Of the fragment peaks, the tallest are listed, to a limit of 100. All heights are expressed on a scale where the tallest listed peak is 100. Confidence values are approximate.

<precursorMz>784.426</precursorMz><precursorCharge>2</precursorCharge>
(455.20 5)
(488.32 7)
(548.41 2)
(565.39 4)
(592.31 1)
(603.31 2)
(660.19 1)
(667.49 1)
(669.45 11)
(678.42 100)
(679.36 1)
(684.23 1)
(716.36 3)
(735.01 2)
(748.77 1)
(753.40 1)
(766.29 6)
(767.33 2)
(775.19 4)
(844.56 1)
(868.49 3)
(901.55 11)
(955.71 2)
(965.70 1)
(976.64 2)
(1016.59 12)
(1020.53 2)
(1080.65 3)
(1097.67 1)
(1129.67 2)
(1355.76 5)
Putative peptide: VIPEIDGKLDGGAQR
Estimated confidence: confident
PTMs: none
Molecular formula: C67H114N20O23
Explained intensity: 80%
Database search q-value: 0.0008
Residues the ladder does not order: P3-E4, G7-K8, G11-R15
Assignments: 488.32: y5; 603.31: y6; 716.36: y7; 901.55: y9; 1016.59: y10; 565.39: y11^2+; 1355.76: y13; 678.42: y13^2+; 735.01: y14^2+; 1080.65: b10; 669.45: y13-H2O^2+

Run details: Organism of origin: Staphylococcus aureus subsp. aureus str. Newman. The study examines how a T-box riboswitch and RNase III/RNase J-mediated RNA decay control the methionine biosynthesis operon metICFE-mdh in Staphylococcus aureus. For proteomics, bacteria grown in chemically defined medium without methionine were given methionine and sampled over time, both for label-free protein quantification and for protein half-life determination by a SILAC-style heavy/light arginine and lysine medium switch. Conditions of this sample: strain: Newman; material: cells; medium: chemically defined medium without methionine; treatment: methionine addition after methionine deprivation; dose: 10 mM methionine. Protein cleavage by trypsin. Fragments were measured at unit resolution, so match them within 0.5 m/z.